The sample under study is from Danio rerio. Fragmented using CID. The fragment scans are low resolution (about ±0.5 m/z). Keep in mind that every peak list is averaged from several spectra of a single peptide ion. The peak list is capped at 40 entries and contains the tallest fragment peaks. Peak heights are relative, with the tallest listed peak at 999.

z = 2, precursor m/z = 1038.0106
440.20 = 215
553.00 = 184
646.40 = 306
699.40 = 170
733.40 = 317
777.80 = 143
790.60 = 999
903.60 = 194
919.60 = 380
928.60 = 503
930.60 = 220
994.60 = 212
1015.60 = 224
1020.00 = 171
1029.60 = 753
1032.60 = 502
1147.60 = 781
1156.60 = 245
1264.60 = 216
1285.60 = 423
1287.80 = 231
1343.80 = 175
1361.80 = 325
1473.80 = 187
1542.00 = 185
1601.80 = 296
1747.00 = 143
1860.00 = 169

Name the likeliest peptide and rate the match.
SKLEQQVDDLEGSLEQEK
How sure: very high

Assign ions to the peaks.
  440.20 b4-18
  646.40 y5
  733.40 y6
  790.60 y7
  919.60 y8
  928.60 b8
  930.60 y16(2+)
  994.60 y17(2+)
  1015.60 y9-17 or a9
  1032.60 y9
  1147.60 y10
  1156.60 b10
  1285.60 b11
  1343.80 y12-18
  1361.80 y12
  1747.00 y15
  1860.00 y16